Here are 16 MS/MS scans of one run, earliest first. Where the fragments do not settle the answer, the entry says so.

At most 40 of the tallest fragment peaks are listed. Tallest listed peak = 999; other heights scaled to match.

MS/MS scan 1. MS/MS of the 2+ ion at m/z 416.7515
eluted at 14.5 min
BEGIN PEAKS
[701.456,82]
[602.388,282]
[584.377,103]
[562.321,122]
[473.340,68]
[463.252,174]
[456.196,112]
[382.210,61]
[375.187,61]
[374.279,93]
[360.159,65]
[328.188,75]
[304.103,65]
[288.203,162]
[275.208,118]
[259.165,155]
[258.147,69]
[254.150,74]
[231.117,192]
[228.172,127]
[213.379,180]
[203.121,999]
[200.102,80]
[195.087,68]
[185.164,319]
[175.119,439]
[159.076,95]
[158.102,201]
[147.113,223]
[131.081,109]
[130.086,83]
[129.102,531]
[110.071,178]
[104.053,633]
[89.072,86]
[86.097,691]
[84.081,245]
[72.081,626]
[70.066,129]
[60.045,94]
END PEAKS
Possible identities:
1) MVEVVKK: firm
Modifications: none
Monoisotopic mass: 831.4888 Da
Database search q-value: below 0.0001
Observed mass: 831.488 Da
Labelled peaks:
ion	m/z
imm V	72.081
imm K-NH3	84.081
imm M	104.053
y1-H2O	129.102
y1-NH3	130.086
y1	147.113
a2	203.121
internal VK	228.172
b2	231.117
y2	275.208
internal VEV	328.188
b3	360.159
y3	374.279
y4	473.340
y5-H2O	584.377
y5	602.388
y6	701.456

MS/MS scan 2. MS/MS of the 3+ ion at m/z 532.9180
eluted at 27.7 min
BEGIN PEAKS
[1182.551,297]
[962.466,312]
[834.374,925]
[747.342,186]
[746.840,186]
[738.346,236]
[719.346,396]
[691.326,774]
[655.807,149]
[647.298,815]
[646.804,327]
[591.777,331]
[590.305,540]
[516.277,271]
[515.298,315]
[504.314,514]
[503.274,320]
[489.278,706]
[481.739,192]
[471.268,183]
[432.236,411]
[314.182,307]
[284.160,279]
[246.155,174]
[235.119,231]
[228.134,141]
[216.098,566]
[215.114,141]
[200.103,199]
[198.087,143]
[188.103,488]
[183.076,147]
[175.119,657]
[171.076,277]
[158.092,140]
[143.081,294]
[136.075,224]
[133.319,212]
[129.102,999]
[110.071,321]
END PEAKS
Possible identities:
1) NTAQGYKDESAWAR: firm
Modifications: none
Monoisotopic mass: 1595.7328 Da
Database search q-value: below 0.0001
Observed mass: 1595.732 Da
Labelled peaks:
ion	m/z
imm Y	136.075
y1-NH3	158.092
y1	175.119
a2	188.103
b2-H2O	198.087
internal AQ	200.103
b2	216.098
y2	246.155
y3	432.236
y8 2+	481.739
y4	503.274
y5	590.305
y10 2+	591.777
y11-H2O 2+	646.804
y11-NH3 2+	647.298
y11 2+	655.807
y12 2+	691.326
y6	719.346
y7	834.374
y8	962.466
y10	1182.551

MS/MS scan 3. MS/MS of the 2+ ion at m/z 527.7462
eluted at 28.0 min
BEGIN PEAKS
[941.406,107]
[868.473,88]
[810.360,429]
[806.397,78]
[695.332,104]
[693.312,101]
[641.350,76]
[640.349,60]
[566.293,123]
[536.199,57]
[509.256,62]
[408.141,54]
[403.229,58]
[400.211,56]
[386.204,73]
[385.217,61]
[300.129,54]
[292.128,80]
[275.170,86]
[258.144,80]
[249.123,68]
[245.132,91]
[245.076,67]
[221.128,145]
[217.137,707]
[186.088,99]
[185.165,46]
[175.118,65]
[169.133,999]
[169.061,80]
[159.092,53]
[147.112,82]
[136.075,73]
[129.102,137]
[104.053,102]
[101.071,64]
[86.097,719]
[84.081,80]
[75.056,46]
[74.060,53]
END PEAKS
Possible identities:
1) LMDEYQQK: firm
Modifications: none
Monoisotopic mass: 1053.4801 Da
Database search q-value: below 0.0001
Observed mass: 1053.478 Da
Labelled peaks:
ion	m/z
imm K-NH3	84.081
imm L/I	86.097
imm Q	101.071
imm M	104.053
y1-H2O	129.102
imm Y	136.075
y1	147.112
a2	217.137
internal DE	245.076
b2	245.132
y2-NH3	258.144
y2	275.170
internal YQ	292.128
y3-H2O	385.217
y3-NH3	386.204
y3	403.229
internal DEY	408.141
internal DEYQ	536.199
y4	566.293
y5	695.332
y6	810.360
y7	941.406

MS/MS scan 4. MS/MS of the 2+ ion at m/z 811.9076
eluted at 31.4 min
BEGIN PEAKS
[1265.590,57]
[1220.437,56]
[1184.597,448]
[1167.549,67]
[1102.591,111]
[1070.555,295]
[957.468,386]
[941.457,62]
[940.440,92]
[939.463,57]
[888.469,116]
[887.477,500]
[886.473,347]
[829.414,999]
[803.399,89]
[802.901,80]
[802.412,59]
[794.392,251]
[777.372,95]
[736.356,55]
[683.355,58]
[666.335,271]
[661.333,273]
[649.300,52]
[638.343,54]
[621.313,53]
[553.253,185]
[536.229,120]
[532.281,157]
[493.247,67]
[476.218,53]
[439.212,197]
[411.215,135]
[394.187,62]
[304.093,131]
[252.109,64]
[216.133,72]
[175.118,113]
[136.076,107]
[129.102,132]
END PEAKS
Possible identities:
1) MGLHNLQPAEGSVNR: firm
Modifications: none
Monoisotopic mass: 1621.7995 Da
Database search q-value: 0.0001
Observed mass: 1621.801 Da
Labelled peaks:
ion	m/z
y1	175.118
internal HN	252.109
a4	411.215
b4	439.212
internal HNLQ	493.247
y5	532.281
b5-NH3	536.229
b5	553.253
a6	638.343
b6	666.335
b7-NH3	777.372
b7	794.392
p-H2O 2+	802.901
p-H2O 2+ isotope	803.399
y8	829.414
y9-H2O	939.463
y9-NH3	940.440
y9	957.468
y10	1070.555
y11	1184.597

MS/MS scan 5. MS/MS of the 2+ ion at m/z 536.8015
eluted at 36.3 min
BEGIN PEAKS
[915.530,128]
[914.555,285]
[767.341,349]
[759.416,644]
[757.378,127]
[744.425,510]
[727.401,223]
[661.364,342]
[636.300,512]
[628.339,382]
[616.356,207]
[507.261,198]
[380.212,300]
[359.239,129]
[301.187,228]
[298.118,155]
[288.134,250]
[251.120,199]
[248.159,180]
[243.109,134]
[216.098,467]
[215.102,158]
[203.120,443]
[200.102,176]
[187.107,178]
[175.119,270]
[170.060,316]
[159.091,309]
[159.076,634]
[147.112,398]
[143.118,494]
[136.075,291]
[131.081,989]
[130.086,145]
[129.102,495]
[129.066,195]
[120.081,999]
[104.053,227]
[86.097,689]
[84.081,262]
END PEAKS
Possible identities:
1) SAGIQNEILK: firm
Modifications: none
Monoisotopic mass: 1071.5924 Da
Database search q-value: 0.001
Observed mass: 1071.588 Da
Labelled peaks:
ion	m/z
imm K-NH3	84.081
imm L/I	86.097
y1-H2O	129.102
y1-NH3	130.086
a2	131.081
y1	147.112
b2	159.076
b3	216.098
y6-NH3	727.401
y6	744.425

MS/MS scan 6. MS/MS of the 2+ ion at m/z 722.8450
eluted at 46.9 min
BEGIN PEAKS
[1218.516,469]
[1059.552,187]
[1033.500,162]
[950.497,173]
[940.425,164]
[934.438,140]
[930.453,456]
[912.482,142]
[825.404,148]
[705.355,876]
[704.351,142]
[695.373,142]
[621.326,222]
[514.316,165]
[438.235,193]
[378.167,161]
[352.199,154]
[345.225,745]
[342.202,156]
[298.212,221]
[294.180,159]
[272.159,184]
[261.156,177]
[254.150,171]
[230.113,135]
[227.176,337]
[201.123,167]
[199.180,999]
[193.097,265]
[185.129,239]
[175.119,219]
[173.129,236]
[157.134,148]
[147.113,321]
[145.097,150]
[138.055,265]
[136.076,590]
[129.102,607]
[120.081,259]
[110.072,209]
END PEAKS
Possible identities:
1) LIDYDYEASVEK: good
Modifications: none
Monoisotopic mass: 1443.6769 Da
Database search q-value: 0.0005
Observed mass: 1443.675 Da
Labelled peaks:
ion	m/z
y1-H2O	129.102
imm Y	136.076
y1	147.113
a2	199.180
b2	227.176
b3	342.202
y7	825.404
y8	940.425
y10	1218.516

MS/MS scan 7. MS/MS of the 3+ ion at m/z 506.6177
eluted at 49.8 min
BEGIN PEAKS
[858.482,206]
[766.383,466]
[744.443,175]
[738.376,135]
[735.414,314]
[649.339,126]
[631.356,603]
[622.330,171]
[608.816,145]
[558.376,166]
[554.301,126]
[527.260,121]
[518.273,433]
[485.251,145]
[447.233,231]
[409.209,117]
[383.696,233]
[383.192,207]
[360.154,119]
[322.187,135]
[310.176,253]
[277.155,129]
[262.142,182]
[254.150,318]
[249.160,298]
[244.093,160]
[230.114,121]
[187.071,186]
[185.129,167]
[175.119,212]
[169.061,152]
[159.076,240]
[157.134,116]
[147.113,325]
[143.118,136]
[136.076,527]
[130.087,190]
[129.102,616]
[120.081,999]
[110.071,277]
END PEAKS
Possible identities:
1) IALLASNPNLYSNK: tentative
Observed mass: 1516.831 Da
Labelled peaks:
ion	m/z
y1-H2O	129.102
y1-NH3	130.087
imm Y	136.076
y1	147.113
a2	157.134
b2	185.129
y7-H2O 2+	409.209
y6	738.376
Likely also present: EGITGAENILAHYK, charge 3, m/z 505.93; its peaks: b2 187.071, y2 310.176, y3 447.233, y4 518.273, y5 631.356, y6 744.443, y7 858.482

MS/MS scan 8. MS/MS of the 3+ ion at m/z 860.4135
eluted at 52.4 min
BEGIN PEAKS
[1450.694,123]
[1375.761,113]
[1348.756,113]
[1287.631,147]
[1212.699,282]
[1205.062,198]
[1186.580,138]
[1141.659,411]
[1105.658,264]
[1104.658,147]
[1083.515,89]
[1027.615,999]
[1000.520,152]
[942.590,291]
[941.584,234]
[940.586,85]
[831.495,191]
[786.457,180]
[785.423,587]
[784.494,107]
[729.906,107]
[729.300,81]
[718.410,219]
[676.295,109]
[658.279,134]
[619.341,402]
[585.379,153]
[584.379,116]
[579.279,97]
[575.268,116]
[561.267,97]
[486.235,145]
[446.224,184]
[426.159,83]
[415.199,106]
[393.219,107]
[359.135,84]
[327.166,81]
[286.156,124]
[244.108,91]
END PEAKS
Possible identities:
1) AVGWDETNQKYTGESQPVEWVR: good
Modifications: none
Monoisotopic mass: 2578.2088 Da
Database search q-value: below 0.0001
Observed mass: 2578.219 Da
Labelled peaks:
ion	m/z
y4-H2O 2+	286.156
internal GWD	359.135
y6 2+	393.219
internal VEW	415.199
b6	658.279
y6	785.423
y8	1000.520
y18 2+	1083.515
y10	1186.580
y20 2+	1205.062
y11	1287.631
y12	1450.694

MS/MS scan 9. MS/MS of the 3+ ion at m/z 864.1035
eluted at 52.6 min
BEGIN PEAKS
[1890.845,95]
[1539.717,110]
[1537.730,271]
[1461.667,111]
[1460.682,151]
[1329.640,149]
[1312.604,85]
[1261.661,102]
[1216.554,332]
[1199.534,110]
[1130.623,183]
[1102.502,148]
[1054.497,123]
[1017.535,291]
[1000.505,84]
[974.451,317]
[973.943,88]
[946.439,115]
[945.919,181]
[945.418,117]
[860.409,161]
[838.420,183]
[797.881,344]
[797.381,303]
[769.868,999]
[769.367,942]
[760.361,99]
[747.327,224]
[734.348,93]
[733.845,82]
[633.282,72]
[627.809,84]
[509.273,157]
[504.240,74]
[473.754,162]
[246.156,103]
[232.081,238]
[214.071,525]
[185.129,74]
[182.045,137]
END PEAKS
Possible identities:
1) ALLKEYNNAIMLNQNLNEEEAR: firm
Modifications: none
Monoisotopic mass: 2589.2857 Da
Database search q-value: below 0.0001
Observed mass: 2589.289 Da
Labelled peaks:
ion	m/z
b2	185.129
y2	246.156
b8 2+	473.754
y4	504.240
b9 2+	509.273
y5	633.282
y6	747.327
y7	860.409
y8	974.451
b9-NH3	1000.505
b9	1017.535
y9	1102.502
b10	1130.623
y10-NH3	1199.534
y10	1216.554
b11	1261.661
y11-NH3	1312.604
y11	1329.640
y12	1460.682

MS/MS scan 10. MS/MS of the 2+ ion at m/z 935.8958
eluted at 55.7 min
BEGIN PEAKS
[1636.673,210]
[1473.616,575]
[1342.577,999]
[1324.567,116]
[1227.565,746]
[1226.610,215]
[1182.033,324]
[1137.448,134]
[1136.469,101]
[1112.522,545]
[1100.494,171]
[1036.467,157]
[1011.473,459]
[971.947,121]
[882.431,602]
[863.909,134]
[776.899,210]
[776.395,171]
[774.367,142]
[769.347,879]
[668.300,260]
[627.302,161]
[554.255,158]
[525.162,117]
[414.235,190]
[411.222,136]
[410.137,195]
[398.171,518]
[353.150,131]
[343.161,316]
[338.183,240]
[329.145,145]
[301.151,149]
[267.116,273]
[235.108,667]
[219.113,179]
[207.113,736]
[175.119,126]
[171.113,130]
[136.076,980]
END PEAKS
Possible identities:
1) SFYMDDTEITNSEYR: firm
Modifications: none
Monoisotopic mass: 1869.7727 Da
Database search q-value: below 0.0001
Observed mass: 1869.777 Da
Labelled peaks:
ion	m/z
imm Y	136.076
y1	175.119
a2	207.113
b2	235.108
y2	338.183
b3	398.171
internal YMD	410.137
internal YMDD	525.162
y4	554.255
y5	668.300
y6	769.347
y7	882.431
y8	1011.473
y9	1112.522
y11-H2O	1324.567
y11	1342.577
y12	1473.616
y13	1636.673

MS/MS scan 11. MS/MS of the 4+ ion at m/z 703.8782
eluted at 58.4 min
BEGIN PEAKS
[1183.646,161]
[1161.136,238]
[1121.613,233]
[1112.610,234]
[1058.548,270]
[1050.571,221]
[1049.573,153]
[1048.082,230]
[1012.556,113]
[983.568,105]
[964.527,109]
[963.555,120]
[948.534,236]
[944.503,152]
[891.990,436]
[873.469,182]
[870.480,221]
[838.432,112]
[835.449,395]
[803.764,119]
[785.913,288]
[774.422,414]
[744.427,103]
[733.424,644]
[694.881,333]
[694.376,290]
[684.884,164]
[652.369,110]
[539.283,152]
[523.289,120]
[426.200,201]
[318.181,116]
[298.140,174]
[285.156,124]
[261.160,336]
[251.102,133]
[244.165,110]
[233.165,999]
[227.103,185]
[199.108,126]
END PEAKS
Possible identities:
1) IFGSSPEAQLIVSDGKAEIHPIAGTFK: firm
Modifications: none
Monoisotopic mass: 2811.4807 Da
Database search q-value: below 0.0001
Observed mass: 2811.484 Da
Labelled peaks:
ion	m/z
internal PE-CO	199.108
internal PE	227.103
a2	233.165
b2	261.160
internal PEA	298.140
b3	318.181
internal PEAQ	426.200
y5	523.289
internal PEAQL	539.283
internal PEAQLI	652.369
y13 2+	684.884
y7	733.424
y22 3+	774.422
y15 2+	785.913
y16 2+	835.449
y8	870.480
y17 2+	891.990
y18 2+	948.534
y9	983.568
y19 2+	1012.556
y20 2+	1048.082
y10	1112.610
y22 2+	1161.136
y11	1183.646

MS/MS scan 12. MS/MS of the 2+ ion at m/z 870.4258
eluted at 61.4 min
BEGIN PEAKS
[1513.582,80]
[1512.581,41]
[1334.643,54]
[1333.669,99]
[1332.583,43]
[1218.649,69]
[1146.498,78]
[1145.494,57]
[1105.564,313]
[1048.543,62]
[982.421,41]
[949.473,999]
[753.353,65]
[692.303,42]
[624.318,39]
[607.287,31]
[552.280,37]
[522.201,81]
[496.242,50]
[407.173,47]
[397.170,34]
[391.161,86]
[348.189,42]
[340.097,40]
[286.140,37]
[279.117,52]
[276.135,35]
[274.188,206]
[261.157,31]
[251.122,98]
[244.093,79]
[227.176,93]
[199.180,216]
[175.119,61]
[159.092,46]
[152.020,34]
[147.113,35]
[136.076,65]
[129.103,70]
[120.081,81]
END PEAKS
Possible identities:
1) MFQDLGVPVYNSDVR: firm
Modifications: none
Monoisotopic mass: 1738.8349 Da
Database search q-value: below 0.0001
Observed mass: 1738.837 Da
Labelled peaks:
ion	m/z
imm F	120.081
imm Y	136.076
y1	175.119
internal QD	244.093
a2	251.122
y2	274.188
internal FQ	276.135
b2	279.117
internal DLG	286.140
internal FQD	391.161
b3	407.173
b4	522.201
b6	692.303
y6	753.353
y8	949.473
y9	1048.543
y10	1105.564
y11	1218.649
y12	1333.669

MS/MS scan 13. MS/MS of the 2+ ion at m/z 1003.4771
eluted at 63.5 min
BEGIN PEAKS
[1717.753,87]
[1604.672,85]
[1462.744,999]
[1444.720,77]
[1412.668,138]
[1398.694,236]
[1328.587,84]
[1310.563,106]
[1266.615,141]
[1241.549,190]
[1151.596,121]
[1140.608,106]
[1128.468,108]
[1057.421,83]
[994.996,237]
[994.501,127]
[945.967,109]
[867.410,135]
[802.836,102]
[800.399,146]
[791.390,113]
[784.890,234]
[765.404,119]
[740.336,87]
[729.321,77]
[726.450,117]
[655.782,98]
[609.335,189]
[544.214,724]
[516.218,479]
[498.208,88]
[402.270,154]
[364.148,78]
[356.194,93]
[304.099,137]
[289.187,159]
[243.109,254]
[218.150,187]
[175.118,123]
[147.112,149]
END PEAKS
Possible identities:
1) DGSFHPVDSDALSFELAAK: firm
Modifications: none
Monoisotopic mass: 2004.9429 Da
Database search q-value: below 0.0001
Observed mass: 2004.940 Da
Labelled peaks:
ion	m/z
y1	147.112
y2	218.150
y3	289.187
internal SFE	364.148
y4	402.270
a5	516.218
b5	544.214
b13-H2O 2+	655.782
b14-H2O 2+	729.321
b7	740.336
y7	765.404
y15-H2O 2+	791.390
y15 2+	800.399
b15 2+	802.836
y18 2+	945.967
b10	1057.421
b11	1128.468
y11	1151.596
b12	1241.549
y12	1266.615
b13-H2O	1310.563
b13	1328.587
y14-H2O	1444.720
y14	1462.744
b15	1604.672
b16	1717.753

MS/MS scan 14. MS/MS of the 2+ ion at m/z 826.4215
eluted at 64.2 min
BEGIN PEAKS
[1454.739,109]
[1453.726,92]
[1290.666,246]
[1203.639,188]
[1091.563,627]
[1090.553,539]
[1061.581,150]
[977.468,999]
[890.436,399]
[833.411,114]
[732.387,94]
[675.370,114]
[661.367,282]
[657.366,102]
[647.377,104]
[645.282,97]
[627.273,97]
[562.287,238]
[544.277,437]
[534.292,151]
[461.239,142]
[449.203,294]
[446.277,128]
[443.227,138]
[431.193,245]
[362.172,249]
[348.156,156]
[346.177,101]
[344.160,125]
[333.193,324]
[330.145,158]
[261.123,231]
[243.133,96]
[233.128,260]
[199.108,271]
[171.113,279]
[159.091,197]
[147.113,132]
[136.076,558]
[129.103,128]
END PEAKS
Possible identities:
1) TPYSLISGGDGSALWK: firm
Modifications: none
Monoisotopic mass: 1650.8253 Da
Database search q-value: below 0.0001
Observed mass: 1650.828 Da
Labelled peaks:
ion	m/z
y1-H2O	129.103
imm Y	136.076
y1	147.113
imm W	159.091
a2	171.113
b2	199.108
internal PY-CO	233.128
internal PY	261.123
internal PYS-H2O	330.145
y2	333.193
b3-H2O	344.160
internal PYS	348.156
b3	362.172
b4-H2O	431.193
y3	446.277
b4	449.203
internal PYSL	461.239
a5	534.292
b5-H2O	544.277
b5	562.287
a6	647.377
b6-H2O	657.366
y6	661.367
b6	675.370
y8	833.411
y9	890.436
y10	977.468
y11	1090.553
y11 isotope	1091.563
y12	1203.639
y13	1290.666
y14	1453.726
y14 isotope	1454.739

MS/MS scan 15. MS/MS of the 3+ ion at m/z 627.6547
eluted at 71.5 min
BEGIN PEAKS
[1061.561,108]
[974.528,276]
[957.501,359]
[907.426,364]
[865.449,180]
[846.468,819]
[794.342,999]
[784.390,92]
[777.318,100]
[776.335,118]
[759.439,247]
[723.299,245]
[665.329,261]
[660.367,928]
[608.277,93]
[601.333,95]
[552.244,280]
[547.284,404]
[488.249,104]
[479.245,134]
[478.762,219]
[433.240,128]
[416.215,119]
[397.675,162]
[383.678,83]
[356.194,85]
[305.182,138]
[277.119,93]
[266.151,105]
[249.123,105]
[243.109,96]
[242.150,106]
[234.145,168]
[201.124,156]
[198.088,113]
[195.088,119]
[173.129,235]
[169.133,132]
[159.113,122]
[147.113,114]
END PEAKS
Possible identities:
1) GHNGLEDALQSVLNQASK: firm
Modifications: none
Monoisotopic mass: 1879.9388 Da
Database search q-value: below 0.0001
Observed mass: 1879.942 Da
Labelled peaks:
ion	m/z
y1	147.113
b2	195.088
y2	234.145
internal LQ	242.150
internal NQ	243.109
y3	305.182
internal LNQ	356.194
b8 2+	397.675
y4-NH3	416.215
y4	433.240
y9-H2O 2+	478.762
y5	547.284
b6	608.277
y6	660.367
b7	723.299
y7	759.439
b8-H2O	776.335
b8-NH3	777.318
b8	794.342
y8	846.468
b9	907.426
y9-NH3	957.501
y9	974.528

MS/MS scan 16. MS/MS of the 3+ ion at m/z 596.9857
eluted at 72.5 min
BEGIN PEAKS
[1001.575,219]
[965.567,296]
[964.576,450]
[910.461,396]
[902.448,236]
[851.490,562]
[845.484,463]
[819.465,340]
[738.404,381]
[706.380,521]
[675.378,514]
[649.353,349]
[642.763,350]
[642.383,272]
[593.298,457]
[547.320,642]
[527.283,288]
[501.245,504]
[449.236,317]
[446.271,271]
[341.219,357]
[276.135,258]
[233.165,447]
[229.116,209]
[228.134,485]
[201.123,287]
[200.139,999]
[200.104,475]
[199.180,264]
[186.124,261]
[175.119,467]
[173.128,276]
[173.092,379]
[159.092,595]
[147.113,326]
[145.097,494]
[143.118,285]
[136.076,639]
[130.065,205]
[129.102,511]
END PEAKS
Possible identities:
1) AQIDVIDSQLIEM[Oxidation]LGK: good
Modifications: oxidation on M13
Monoisotopic mass: 1787.9339 Da
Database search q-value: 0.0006
Observed mass: 1787.935 Da
Labelled peaks:
ion	m/z
y1-H2O	129.102
y1	147.113
y2-H2O	186.124
b2	200.104
b5	527.283
y5	593.298
y6-CH4SO	642.383
y6	706.380
y7	819.465
Likely also present: FLDDKLVLGLQTSIAR, charge 3, m/z 597.01; its peaks: y1 175.119, y4 446.271, y5 547.320, y6 675.378, y8 845.484

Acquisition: Sample organism: Maribacter sp. MAR_2009_72. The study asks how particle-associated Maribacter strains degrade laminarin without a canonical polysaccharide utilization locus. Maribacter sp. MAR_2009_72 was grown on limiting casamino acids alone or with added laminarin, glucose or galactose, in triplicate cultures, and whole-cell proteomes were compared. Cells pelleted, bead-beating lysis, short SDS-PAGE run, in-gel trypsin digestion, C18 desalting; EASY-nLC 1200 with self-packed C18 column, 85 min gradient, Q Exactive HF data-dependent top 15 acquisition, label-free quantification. Conditions of this sample: strain: MAR_2009_72 (DSM 29384); material: cells; medium: HaHa_100V with 0.3 g/L casamino acids; treatment: galactose; dose: 2 g/L; time: harvest at OD600 0.25. Digested with trypsin. The instrument was Q Exactive HF, and the fragmentation method was HCD.